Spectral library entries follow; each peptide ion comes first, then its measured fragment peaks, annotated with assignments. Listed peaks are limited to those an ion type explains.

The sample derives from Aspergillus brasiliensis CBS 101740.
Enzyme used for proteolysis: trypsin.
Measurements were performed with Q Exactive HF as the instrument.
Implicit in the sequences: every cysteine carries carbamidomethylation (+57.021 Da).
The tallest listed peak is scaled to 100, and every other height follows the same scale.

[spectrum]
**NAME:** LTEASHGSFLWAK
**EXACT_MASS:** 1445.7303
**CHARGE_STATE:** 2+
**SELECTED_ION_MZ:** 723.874
> 110.071; 28 [imm(H)]
> 129.102; 75 [y1-H2O]
> 130.086; 52 [y1-NH3]
> 147.113; 89 [y1]
> 159.091; 100 [imm(W)]
> 187.144; 39 [a2]
> 197.128; 49 [b2-H2O]
> 215.139; 33 [b2]
> 218.150; 83 [y2]
> 326.169; 34 [b3-H2O]
> 404.228; 52 [y3]
> 473.250; 22 [y8²⁺]
> 552.286; 25 [y10²⁺]
> 607.797; 16 [y11-H2O²⁺]
> 616.802; 32 [y11²⁺]
> 639.297; 15 [b6]
> 667.327; 35 [y12²⁺]
> 751.400; 17 [y6]
> 783.361; 21 [b8]
> 808.427; 54 [y7]
> 912.419; 16 [b9-H2O]
> 930.416; 31 [b9]
> 945.487; 48 [y8]
> 1032.511; 36 [y9]
> 1043.509; 82 [b10]
> 1103.568; 16 [y10]
> 1232.600; 31 [y11]
Match probability: 0.99

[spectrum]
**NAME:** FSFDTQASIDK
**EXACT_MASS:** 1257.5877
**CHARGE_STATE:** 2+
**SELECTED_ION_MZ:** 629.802
> 101.071; 3 [imm(Q)]
> 120.081; 100 [imm(F)]
> 129.103; 9 [y1-H2O]
> 130.086; 2 [y1-NH3]
> 147.112; 5 [y1]
> 159.076; 5 [internal AS]
> 173.127; 3 [internal SI-CO]
> 201.124; 2 [internal SI]
> 207.113; 38 [a2]
> 217.098; 6 [b2-H2O]
> 229.117; 2 [internal ID]
> 230.114; 7 [internal TQ]
> 235.108; 22 [b2]
> 262.140; 9 [y2]
> 263.103; 2 [internal FD]
> 350.135; 3 [internal SFD]
> 375.223; 5 [y3]
> 430.213; 3 [y8-H2O²⁺]
> 462.257; 12 [y4]
> 533.293; 12 [y5]
> 661.348; 4 [y6]
> 762.400; 16 [y7]
> 877.426; 21 [y8]
> 1006.477; 2 [y9-H2O]
> 1024.495; 18 [y9]
> 1111.536; 13 [y10]
Match probability: 0.99

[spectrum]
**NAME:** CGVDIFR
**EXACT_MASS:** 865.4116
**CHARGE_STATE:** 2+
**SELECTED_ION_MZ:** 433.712
> 72.081; 76 [imm(V)]
> 86.097; 79 [imm(L/I)]
> 120.081; 36 [imm(F)]
> 133.043; 69 [a1]
> 158.093; 14 [y1-NH3]
> 175.118; 44 [y1]
> 190.064; 31 [a2]
> 201.124; 100 [internal DI-CO]
> 218.060; 66 [b2]
> 229.118; 21 [internal DI]
> 305.159; 32 [y2-NH3]
> 317.126; 17 [b3]
> 322.189; 24 [y2]
> 550.296; 81 [y4]
> 649.364; 29 [y5]
> 706.380; 33 [y6]
Match probability: 0.99